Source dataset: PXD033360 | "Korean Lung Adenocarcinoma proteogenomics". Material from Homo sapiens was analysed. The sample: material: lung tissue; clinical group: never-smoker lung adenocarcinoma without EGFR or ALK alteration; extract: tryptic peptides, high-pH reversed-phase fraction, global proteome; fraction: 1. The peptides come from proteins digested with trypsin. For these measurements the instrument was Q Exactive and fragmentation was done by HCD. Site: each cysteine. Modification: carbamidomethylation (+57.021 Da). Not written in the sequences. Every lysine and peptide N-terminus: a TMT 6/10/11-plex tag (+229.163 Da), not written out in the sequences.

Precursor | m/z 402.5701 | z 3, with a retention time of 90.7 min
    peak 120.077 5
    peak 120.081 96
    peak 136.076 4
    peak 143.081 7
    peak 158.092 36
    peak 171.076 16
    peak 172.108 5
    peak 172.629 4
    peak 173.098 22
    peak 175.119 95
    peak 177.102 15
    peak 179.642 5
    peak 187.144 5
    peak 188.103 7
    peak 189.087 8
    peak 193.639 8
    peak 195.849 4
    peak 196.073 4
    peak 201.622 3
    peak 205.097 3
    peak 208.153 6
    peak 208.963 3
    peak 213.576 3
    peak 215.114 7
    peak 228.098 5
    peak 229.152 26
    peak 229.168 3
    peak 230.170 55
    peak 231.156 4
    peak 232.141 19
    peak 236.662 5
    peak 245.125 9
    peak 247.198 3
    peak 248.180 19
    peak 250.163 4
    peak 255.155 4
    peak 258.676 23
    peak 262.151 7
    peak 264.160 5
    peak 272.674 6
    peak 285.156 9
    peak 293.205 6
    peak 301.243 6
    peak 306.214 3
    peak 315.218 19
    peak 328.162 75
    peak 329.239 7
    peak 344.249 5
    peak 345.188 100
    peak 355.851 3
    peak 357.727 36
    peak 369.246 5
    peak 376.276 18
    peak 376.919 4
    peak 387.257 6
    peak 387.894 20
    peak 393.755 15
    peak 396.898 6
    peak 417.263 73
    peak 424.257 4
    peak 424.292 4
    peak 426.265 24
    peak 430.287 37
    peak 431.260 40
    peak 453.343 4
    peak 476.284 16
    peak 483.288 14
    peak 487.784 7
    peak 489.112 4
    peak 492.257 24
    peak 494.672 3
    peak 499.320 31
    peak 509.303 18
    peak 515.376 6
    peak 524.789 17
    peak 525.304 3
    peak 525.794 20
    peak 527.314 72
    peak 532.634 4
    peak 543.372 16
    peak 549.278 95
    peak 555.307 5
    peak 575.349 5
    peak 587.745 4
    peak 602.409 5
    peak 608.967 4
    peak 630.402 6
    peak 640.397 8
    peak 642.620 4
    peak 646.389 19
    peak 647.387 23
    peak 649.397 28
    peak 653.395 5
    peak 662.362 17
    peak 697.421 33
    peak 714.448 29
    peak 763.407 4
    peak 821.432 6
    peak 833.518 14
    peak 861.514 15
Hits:
1) RGTLGFP[+15.9949]GR, 0.90
PTMs: oxidation on P7
Monoisotopic mass: 1204.6879 Da
Precursor error: +0.4 ppm
Backbone bonds with an ion: 8 of 8
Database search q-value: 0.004
Source protein: Collagen alpha-3(IV) chain (COL4A3, Q01955)
Position in protein: 1029-1037
Neutral mass: 1204.688 Da
Fragment annotation: 120.081 imm F, 143.081 int. P[+15.9949]G-CO, 158.092 y1-NH3, 171.076 int. P[+15.9949]G, 173.098 y3++, 175.119 y1, 177.102 int. GF-CO, 193.639 b1++, 205.097 int. GF, 215.114 y2-NH3, 230.170 intact tag, 232.141 y2, 264.160 b3-NH3++, 272.674 b3++, 328.162 y3-NH3, 345.188 y3, 357.727 b5++, 396.898 precursor-NH3+++, 426.265 b2-NH3, 431.260 b6++, 487.784 b7++, 492.257 y4, 527.314 b3-NH3, 549.278 y5, 640.397 b4-NH3, 662.362 y6, 697.421 b5-NH3, 714.448 b5, 763.407 y7, 833.518 a6, 861.514 b6